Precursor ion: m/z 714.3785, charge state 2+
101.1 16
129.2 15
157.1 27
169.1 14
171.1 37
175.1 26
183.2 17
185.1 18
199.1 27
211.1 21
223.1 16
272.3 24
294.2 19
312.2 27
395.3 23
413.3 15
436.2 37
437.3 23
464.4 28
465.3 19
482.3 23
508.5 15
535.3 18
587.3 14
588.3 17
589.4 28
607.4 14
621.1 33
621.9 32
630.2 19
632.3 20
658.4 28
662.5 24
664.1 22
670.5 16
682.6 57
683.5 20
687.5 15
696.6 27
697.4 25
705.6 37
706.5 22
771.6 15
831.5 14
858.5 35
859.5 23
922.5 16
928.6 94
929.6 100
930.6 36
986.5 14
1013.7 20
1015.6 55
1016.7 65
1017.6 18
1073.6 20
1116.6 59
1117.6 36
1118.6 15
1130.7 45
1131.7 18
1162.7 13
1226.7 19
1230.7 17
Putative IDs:
1. TPLTSPSGVVGQER - almost certain
Modified residues: none; Formula: C60H102N18O22; Explained intensity: 34%; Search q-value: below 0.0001; Protein match: Centrosome-associated protein CEP250L1 (CEP250L1, S8F3G6)
Interpreted peaks:
101.1 16 unassigned
129.2 15 unassigned
157.1 27 y1-H2O
169.1 14 unassigned
171.1 37 a2
175.1 26 y1
183.2 17 unassigned
185.1 18 unassigned
199.1 27 b2
211.1 21 unassigned
223.1 16 unassigned
272.3 24 unassigned
294.2 19 b3-H2O
312.2 27 b3
395.3 23 b4-H2O
413.3 15 b4
436.2 37 unassigned
437.3 23 unassigned
464.4 28 unassigned
465.3 19 unassigned
482.3 23 b5-H2O
508.5 15 y10++
535.3 18 unassigned
587.3 14 unassigned
588.3 17 y5
589.4 28 unassigned
607.4 14 unassigned
621.1 33 unassigned
621.9 32 unassigned
630.2 19 unassigned
632.3 20 unassigned
658.4 28 unassigned
662.5 24 unassigned
664.1 22 y13++
670.5 16 unassigned
682.6 57 unassigned
683.5 20 unassigned
687.5 15 y6
696.6 27 unassigned
697.4 25 unassigned
705.6 37 precursor-H2O++
706.5 22 unassigned
771.6 15 unassigned
831.5 14 y8
858.5 35 unassigned
859.5 23 unassigned
922.5 16 unassigned
928.6 94 y9
929.6 100 unassigned
930.6 36 unassigned
986.5 14 unassigned
1013.7 20 unassigned
1015.6 55 y10
1016.7 65 unassigned
1017.6 18 unassigned
1073.6 20 unassigned
1116.6 59 y11
1117.6 36 y11 M+1
1118.6 15 unassigned
1130.7 45 unassigned
1131.7 18 unassigned
1162.7 13 unassigned
1226.7 19 unassigned
1230.7 17 unassigned

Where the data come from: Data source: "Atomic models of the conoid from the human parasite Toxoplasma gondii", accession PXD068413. The sample material stems from Toxoplasma gondii. Isolated conoid preparation run on 12% Bis-Tris SDS-PAGE, lanes cut into three sections and pooled, in-gel trypsin digestion; 2 h gradient on C18 CSH nanocolumn, Orbitrap Eclipse OT-IT-HCD. Enzyme used for proteolysis: trypsin. MS used: Orbitrap Eclipse. Expect fragment mass errors of up to 0.5 m/z.